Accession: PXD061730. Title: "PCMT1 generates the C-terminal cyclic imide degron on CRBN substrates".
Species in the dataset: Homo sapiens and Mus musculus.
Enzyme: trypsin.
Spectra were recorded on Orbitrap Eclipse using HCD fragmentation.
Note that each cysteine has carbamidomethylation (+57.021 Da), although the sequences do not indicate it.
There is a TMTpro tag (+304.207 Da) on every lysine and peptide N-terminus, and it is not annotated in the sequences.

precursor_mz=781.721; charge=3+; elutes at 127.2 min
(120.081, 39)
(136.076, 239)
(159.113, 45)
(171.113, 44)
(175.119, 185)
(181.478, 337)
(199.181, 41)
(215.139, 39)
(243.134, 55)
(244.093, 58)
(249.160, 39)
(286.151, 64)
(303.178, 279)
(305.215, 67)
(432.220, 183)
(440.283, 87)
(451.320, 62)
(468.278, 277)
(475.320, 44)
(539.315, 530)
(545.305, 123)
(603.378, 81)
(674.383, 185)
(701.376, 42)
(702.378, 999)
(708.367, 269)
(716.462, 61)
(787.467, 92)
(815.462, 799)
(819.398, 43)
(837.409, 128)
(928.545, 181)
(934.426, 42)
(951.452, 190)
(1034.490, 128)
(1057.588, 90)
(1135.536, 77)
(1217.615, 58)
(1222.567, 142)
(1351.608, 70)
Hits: {"YAYLLESTM[Oxidation]NEYIEQR": "confident, 99%"}
Mods: oxidation on M9 | Chemical formula: C98[13C]7H160N22[15N]2O34S | Monoisotopic mass: 2342.1425 Da | Share of listed intensity explained: 86% | Bonds covered: 13 of 15 | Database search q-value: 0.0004 | Precursor neutral mass: 2342.141 Da
Annotation:
136.076: immonium Y
175.119: y_1
215.139: internal-LE-CO
243.134: internal-LE
244.093: internal-NE
286.151: y_2-NH3
303.178: y_2
305.215: intact tag
432.220: y_3
440.283: a_1
468.278: b_1
539.315: b_2
545.305: y_4
674.383: a_3
702.378: b_3
708.367: y_5
787.467: a_4
815.462: b_4
819.398: y_6-H2O
837.409: y_6
928.545: b_5
934.426: y_7-NH3
951.452: y_7
1034.490: y_8-CH4SO
1057.588: b_6
1135.536: y_9-CH4SO
1222.567: y_10-CH4SO
1351.608: y_11-CH4SO